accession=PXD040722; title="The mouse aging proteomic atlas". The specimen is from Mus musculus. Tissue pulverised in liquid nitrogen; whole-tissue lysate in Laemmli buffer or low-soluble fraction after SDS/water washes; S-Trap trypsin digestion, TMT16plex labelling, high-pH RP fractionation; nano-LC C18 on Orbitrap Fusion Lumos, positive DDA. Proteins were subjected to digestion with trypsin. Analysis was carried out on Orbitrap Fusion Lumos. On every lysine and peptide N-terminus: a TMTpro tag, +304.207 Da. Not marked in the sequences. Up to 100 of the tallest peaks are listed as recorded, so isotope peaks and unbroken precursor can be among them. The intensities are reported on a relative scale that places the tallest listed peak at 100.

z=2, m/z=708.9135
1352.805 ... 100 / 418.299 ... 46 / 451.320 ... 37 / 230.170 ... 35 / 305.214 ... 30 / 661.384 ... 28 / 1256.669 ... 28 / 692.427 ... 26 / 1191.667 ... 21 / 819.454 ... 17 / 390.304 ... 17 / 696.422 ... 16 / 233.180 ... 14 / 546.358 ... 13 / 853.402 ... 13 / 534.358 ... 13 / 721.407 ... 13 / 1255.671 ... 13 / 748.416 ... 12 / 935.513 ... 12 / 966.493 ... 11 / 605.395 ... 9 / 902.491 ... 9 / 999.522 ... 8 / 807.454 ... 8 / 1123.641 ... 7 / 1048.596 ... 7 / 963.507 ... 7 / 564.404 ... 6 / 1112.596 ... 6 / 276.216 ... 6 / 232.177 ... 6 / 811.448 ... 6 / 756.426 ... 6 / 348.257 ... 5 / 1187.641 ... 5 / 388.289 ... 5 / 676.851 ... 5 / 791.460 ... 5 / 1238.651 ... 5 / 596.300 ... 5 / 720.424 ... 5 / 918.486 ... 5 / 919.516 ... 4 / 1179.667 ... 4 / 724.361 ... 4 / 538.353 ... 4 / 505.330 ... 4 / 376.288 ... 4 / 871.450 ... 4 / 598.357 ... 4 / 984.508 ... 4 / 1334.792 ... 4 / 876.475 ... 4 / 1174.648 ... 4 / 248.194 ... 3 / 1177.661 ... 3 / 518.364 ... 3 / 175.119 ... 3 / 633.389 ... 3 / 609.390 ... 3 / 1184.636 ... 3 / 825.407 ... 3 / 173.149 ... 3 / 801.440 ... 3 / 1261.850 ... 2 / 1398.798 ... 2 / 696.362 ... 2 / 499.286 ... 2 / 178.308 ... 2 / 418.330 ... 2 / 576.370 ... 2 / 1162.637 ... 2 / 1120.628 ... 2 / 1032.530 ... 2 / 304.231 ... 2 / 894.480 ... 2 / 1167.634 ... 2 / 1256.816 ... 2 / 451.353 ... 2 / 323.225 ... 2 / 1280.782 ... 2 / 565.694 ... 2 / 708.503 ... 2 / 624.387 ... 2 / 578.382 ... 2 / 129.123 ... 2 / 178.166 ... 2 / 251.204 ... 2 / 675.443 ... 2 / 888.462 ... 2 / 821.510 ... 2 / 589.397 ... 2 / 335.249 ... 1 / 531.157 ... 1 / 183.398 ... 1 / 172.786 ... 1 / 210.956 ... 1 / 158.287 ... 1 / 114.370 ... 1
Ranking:
- LSTN[Deamidated]SASK (99%)
PTMs: deamidation on N4; Formula: C48[13C]14H107N11[15N]4O21; Share of listed intensity explained: 24%; Bond coverage: 7 of 7; Taxon: Mus musculus; Neutral mass: 1415.812 Da; Residues whose order the peaks leave open: none
Assignments: intact tag (305.214), a1 (390.304), b1 (418.299), y1 (451.320), b2 (505.330), y2 (538.353), a3 (578.382), y3 (609.390), y4 (696.422), b4 (721.407), y5 (811.448), y6-H2O (894.480), y7 (999.522)